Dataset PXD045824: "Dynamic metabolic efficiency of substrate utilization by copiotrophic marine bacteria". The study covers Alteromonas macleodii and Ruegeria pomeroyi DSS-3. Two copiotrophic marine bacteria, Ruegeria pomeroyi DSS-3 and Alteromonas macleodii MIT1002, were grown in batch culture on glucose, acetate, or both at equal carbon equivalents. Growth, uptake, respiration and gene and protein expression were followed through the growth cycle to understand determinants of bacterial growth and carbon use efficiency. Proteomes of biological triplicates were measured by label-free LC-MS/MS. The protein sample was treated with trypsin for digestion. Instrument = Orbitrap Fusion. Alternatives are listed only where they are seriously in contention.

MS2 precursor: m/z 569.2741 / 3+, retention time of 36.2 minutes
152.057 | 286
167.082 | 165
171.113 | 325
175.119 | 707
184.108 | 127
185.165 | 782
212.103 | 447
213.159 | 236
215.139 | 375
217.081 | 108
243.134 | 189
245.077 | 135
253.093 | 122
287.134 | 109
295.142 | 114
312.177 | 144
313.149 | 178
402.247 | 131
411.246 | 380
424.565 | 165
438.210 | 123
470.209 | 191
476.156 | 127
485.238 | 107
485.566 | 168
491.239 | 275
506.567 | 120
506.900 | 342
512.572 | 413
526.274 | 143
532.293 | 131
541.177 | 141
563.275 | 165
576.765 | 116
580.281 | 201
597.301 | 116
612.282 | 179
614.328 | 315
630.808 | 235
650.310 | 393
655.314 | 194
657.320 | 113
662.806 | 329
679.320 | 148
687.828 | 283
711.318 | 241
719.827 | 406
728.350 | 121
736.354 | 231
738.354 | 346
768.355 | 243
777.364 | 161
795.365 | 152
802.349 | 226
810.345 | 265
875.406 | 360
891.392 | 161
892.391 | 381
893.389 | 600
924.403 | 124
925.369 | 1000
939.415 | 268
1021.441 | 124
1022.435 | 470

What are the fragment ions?
b2: 171.113
y1: 175.119
NTA internal: 287.134
PNT-H2O internal: 295.142
y2: 312.177
PNT internal: 313.149
y3: 411.246
y7-CH4SO++: 438.210
y7++: 470.209
y13+++: 512.572
y4: 526.274
parent-H2O+++: 563.275
y9++: 576.765
y10-CH4SO++: 580.281
PNTANV internal: 597.301
y10++: 612.282
y11-CH4SO++: 630.808
y5: 655.314
y11++: 662.806
y12-CH4SO++: 687.828
y12-NH3++: 711.318
y12++: 719.827
y13-CH4SO++: 736.354
y6-CH4SO: 738.354
y13++: 768.355
y14-NH3++: 795.365
y6: 802.349
y7-CH4SO: 875.406
y7: 939.415

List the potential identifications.
VAPNTANVHM(ox)EDVHR
Certainty: 0.99